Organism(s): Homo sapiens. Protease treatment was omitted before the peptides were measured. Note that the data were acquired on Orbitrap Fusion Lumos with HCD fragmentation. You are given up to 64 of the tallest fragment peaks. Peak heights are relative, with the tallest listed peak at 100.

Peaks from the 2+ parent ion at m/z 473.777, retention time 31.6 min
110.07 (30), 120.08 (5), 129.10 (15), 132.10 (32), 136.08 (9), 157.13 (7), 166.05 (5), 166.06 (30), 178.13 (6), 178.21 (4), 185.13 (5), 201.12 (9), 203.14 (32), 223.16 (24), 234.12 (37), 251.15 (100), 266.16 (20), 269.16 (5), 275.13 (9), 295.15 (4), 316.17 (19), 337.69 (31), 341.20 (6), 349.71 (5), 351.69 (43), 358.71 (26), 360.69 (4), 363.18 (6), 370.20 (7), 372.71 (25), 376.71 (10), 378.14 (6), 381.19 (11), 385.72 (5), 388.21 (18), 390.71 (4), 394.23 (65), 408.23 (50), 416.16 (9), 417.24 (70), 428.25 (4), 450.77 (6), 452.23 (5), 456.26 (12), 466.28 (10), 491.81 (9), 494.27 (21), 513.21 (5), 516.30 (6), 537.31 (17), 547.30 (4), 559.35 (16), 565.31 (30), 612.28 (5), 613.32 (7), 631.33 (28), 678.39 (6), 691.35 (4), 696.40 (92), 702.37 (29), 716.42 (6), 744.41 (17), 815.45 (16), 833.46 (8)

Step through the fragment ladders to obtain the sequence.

The 2+ precursor at m/z 473.777 corresponds to a neutral mass of 945.539 Da.

y ions, from the C-terminus, starting at water plus a proton (19.018):
y1 132.10: +113.08 = L/I
y2 203.14: +71.04 = A
y(n) 559.35: +356.21 = a stretch that the mass alone does not identify
y(n) 696.40: +137.05 = H
y(n) 833.46: +137.06 = H
Gap from the last y ion to MH+: 113.09 = L/I

b series read N-terminus first; origin at a proton (1.007):
b2 251.15: +250.14 = a gap consistent with H + L/I
b3 388.21: +137.06 = H
b4 516.30: +128.09 = K
b5 631.33: +115.03 = D
b6 744.41: +113.08 = L/I
b7 815.45: +71.04 = A
The whole peptide (MH+ - H2O) lies 113.09 above the last b ion, matching L/I

The spectrum matches LHHKDIAL, whose calculated mass is 945.540 Da. The steps do not tell L from I, so the letters chosen there are not shown by the ladders.

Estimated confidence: 99%
Peak identities: 110.07 = imm. H | 132.10 = y1 | 185.13 = y2-H2O | 203.14 = y2 | 223.16 = a2 | 251.15 = b2 | 266.16 = HK internal | 275.13 = HH internal | 316.17 = b5++ | 370.20 = b3-H2O | 372.71 = b6++ | 381.19 = HKD internal | 388.21 = b3 | 408.23 = b7++ | 417.24 = y7++ | 428.25 = KDIA internal | 494.27 = HKDI internal | 516.30 = b4 | 559.35 = y5 | 613.32 = b5-H2O | 631.33 = b5 | 678.39 = y6-H2O | 696.40 = y6 | 716.42 = a6 | 744.41 = b6 | 815.45 = b7 | 833.46 = y7